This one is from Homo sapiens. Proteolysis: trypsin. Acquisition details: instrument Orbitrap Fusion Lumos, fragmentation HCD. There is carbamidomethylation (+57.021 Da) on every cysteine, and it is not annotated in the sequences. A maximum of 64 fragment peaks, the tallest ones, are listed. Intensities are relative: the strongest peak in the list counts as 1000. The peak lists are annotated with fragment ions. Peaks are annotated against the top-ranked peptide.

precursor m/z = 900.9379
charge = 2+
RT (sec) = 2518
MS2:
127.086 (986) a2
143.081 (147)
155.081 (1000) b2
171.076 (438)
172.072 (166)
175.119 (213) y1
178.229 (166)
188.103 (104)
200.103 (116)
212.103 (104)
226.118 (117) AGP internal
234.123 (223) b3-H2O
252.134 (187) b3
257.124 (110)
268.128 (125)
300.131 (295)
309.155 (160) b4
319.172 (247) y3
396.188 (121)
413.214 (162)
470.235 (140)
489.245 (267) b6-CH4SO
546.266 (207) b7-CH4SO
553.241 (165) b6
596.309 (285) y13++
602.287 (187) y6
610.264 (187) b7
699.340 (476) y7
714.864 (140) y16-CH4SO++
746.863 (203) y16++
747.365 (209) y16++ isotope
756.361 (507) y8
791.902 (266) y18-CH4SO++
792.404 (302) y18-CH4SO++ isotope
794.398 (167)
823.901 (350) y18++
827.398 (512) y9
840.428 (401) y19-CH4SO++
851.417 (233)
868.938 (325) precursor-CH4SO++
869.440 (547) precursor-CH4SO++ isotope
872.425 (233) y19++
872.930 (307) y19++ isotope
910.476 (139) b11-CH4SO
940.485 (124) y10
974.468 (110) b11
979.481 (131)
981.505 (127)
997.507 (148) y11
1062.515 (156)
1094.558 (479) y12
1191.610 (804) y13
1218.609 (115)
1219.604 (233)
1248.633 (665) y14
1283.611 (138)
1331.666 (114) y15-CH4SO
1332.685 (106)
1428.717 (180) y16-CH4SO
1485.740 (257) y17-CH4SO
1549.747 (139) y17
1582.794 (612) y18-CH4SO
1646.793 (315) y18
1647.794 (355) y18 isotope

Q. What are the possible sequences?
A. GPPGPM(ox)GPPGLAGPPGESGR - 0.99